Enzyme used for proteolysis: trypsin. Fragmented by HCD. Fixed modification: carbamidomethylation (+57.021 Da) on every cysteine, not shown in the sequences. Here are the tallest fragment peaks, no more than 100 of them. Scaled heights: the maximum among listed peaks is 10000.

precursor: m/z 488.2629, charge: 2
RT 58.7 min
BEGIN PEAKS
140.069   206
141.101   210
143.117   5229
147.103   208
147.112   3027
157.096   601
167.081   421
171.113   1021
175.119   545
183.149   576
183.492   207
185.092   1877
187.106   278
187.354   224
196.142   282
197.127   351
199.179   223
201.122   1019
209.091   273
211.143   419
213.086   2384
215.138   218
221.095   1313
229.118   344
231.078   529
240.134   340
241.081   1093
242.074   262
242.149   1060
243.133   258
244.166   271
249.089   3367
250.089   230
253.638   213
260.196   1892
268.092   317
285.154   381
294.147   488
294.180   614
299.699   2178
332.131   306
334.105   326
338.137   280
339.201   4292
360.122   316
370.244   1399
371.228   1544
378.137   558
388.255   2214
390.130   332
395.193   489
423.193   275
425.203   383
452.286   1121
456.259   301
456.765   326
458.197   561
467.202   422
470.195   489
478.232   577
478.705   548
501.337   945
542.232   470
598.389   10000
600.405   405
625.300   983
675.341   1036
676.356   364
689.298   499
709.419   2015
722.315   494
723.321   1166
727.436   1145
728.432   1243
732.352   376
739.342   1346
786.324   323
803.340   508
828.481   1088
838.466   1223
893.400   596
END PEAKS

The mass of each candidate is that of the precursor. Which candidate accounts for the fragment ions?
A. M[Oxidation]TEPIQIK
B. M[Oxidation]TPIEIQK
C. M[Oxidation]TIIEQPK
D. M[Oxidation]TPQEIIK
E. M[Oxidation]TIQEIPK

Answer: A, M[Oxidation]TEPIQIK. Ion matches (b and y): 9 for A, 5 for B, 6 for C, 5 for D and 6 for E.

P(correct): 99%
Identified fragments: [(147.112, "y(1)"), (183.149, "internal-PI-CO"), (185.092, "b(2)-CH4SO"), (211.143, "internal-PI"), (221.095, "a(2)"), (231.078, "b(2)-H2O"), (242.149, "internal-IQ"), (249.089, "b(2)"), (260.196, "y(2)"), (299.699, "y(5)++"), (339.201, "internal-PIQ"), (360.122, "b(3)-H2O"), (370.244, "y(3)-H2O"), (371.228, "y(3)-NH3"), (388.255, "y(3)"), (452.286, "internal-PIQI"), (456.259, "precursor-CH4SO++"), (456.765, "precursor-CH4SO++ M+1"), (501.337, "y(4)"), (598.389, "y(5)"), (709.419, "y(6)-H2O"), (727.436, "y(6)"), (828.481, "y(7)")]